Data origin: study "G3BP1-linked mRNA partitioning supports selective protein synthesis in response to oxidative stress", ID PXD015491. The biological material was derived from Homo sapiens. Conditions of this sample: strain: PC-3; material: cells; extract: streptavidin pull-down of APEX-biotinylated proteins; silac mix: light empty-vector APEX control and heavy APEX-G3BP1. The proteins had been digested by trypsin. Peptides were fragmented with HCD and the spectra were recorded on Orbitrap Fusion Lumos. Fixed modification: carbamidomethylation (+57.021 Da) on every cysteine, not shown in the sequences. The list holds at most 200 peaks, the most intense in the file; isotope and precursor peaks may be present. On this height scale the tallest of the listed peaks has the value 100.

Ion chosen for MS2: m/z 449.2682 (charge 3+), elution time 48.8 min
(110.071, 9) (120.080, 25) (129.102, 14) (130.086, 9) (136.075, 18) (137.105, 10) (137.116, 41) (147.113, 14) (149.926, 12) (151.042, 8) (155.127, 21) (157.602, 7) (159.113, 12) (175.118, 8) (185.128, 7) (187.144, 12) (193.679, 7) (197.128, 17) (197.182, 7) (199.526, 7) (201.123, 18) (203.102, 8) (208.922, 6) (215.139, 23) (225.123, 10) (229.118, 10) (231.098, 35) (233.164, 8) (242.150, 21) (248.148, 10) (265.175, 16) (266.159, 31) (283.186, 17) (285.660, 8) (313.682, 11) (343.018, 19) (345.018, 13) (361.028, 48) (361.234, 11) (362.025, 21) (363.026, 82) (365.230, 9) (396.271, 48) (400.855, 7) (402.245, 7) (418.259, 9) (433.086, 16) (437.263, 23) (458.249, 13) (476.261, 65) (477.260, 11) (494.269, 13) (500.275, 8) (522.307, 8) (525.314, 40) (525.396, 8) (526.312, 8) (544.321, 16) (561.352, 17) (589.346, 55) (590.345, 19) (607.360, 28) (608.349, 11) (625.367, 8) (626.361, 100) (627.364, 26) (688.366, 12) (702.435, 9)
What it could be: {"ELK[+8.0142]DLLTELQK[+8.0142]": "very high, 99%"}
Chemical formula: C47[13C]12H104N10[15N]4O20
Calculated mass: 1344.7835 Da
Precursor mass error: -0.6 ppm
Intensity explained: 56%
Organism: Homo sapiens
Residues whose order the peaks leave open: E1-D4
Marked peaks: 137.116 = y1-H2O; 155.127 = y1; 201.123 = internal DL-CO; 203.102 = internal TE-CO; 215.139 = a2; 225.123 = b2-H2O; 229.118 = internal DL; 231.098 = internal TE; 242.150 = internal LQ; 265.175 = y2-H2O; 266.159 = y2-NH3; 283.186 = y2; 313.682 = y5++; 361.234 = b3-H2O; 365.230 = internal LK[+8.0142]D; 396.271 = y3; 402.245 = b7-H2O++; 418.259 = y7-NH3++; 476.261 = b4-H2O; 477.260 = b4-H2O 13C; 494.269 = b4; 525.314 = y4; 589.346 = b5-H2O; 590.345 = b5-H2O 13C; 607.360 = b5; 608.349 = y5-H2O; 626.361 = y5; 627.364 = y5 13C; 702.435 = b6-H2O